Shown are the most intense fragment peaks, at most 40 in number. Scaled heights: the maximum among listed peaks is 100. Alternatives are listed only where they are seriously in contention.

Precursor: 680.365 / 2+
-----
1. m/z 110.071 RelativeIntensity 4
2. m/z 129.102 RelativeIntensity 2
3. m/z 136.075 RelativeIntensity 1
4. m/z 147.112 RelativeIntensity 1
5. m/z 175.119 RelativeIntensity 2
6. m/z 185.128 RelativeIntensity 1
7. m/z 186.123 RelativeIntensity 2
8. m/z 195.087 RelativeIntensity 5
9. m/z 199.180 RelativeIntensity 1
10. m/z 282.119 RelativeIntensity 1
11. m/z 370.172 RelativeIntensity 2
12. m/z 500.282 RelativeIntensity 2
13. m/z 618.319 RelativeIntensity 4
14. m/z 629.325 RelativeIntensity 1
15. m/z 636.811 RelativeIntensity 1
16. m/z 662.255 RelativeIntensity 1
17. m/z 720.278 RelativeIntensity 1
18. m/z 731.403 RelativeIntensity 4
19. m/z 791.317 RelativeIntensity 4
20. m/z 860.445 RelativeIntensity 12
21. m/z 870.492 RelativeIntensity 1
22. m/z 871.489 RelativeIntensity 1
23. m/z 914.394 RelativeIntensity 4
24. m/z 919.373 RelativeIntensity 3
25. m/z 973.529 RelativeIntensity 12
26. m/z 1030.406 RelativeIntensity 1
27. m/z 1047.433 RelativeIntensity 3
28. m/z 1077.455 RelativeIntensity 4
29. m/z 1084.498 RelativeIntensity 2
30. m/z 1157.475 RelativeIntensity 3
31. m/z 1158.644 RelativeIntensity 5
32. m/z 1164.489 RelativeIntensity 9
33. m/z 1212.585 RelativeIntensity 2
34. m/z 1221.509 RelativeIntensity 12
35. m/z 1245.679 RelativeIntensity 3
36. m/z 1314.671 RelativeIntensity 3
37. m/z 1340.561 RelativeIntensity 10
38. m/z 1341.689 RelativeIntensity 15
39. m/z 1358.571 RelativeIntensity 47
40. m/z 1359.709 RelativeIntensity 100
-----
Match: NSK[Carbamidomethyl]IEISELNR
Reliability: 90%
Modified residues: carbamidomethylation on K3; Chemical formula: C56H98N18O21; Bonds covered: 7 of 10; Protein match: Keratin, type II cytoskeletal 1 (KRT1, P04264); Species: Homo sapiens; Measured neutral mass: 1358.715 Da
Fragment assignments: 973.529 = y8; 860.445 = y7; 1158.644 = y9; 618.319 = y5; 731.403 = y6; 1245.679 = y10; 500.282 = b4; 370.172 = b3-NH3; 175.119 = y1; 629.325 = b5

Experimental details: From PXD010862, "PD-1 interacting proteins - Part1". Organism: Mus musculus. Digestion enzyme: trypsin. Run on Orbitrap Fusion Lumos. The peak lists were processed by MaxQuant, which moves fragments of known charge to their 1+ m/z.